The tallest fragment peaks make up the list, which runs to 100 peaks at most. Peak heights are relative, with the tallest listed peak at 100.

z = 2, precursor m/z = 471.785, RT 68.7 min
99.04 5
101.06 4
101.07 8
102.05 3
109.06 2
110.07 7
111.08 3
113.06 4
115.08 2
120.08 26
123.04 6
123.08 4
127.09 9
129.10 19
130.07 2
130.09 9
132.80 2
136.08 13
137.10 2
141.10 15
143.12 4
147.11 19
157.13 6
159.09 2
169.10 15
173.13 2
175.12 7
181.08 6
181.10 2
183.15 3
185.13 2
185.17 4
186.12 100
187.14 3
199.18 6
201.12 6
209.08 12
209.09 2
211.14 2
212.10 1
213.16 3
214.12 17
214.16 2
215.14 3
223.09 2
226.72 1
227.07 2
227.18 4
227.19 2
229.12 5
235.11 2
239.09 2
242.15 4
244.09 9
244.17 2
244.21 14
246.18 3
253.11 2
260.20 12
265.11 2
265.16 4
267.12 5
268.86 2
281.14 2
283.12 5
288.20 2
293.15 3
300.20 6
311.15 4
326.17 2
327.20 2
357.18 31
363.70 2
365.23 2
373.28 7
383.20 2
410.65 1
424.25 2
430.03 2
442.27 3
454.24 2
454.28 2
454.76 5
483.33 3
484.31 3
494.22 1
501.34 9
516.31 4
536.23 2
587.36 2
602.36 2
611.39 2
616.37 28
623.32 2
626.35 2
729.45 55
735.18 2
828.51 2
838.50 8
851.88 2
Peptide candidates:
- NVIDQLLK (0.99)
PTMs: none; Chemical formula: C42H75N11O13; Matched intensity: 49%; Cleavages seen: 7 of 7; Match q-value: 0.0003; Protein match: RNA helicase (EHI_078560, C4M4E5); Neutral mass: 941.555 Da
Peak assignments: 186.12 a2; 729.45 y6; 357.18 int. IDQ; 616.37 y5; 147.11 y1; 129.10 y1-18; 214.12 b2; 260.20 y2; 130.09 y1-17; 501.34 y4; 101.07 immonium Q; 373.28 y3; 483.33 y4-18; 484.31 y4-17; 828.51 y7; 327.20 b3; 365.23 y6^2

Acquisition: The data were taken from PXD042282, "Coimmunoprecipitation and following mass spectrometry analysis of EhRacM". This one is from Entamoeba histolytica HM-1:IMSS. Sample details: strain: HM-1:IMSS; material: trophozoites; genotype: HA-EhRacM overexpression; treatment: DSP crosslinking; medium: BIS medium; extract: anti-HA co-immunoprecipitation eluate. Protein cleavage by trypsin. Source instrument: Orbitrap Fusion Lumos.